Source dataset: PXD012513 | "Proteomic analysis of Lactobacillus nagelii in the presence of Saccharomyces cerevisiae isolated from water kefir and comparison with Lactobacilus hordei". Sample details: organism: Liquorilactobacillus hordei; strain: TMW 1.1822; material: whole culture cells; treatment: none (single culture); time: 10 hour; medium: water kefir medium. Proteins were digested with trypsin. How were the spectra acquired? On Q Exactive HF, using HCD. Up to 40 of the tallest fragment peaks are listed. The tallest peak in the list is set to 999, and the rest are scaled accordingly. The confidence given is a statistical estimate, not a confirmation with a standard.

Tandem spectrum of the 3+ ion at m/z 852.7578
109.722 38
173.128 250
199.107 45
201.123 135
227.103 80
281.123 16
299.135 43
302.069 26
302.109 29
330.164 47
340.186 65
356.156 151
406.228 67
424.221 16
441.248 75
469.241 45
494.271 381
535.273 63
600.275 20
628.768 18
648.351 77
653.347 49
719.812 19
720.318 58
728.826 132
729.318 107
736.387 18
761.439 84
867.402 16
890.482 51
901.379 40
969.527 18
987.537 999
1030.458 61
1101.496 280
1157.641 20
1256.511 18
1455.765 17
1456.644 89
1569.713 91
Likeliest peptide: SIEANQSHYAPSNGIPELLEATSK (confidence 0.99)
Calculated mass: 2555.2504 Da
Taxon: Liquorilactobacillus hordei
Observed mass: 2555.252 Da
Stretches of unproven order: S1-I2, A4-H8, P11-N13, A21-K24
Fragment assignments:
mz,ion
406.228,y4
535.273,y5
648.351,y6
761.439,y7
890.482,y8
987.537,y9
494.271,y9^2
1157.641,y11
1455.765,y14
201.123,b2
330.164,b3
867.402,b8
1030.458,b9
1101.496,b10
1456.644,b14
728.826,b14^2
969.527,y9-H2O
720.318,b14-NH3^2
173.128,a2
199.107,PE-CO internal
227.103,PE internal
281.123,PSN-H2O internal
299.135,PSN internal
340.186,IPE internal
356.156,PSNG internal
469.241,PSNGI internal
653.347,PELLEA internal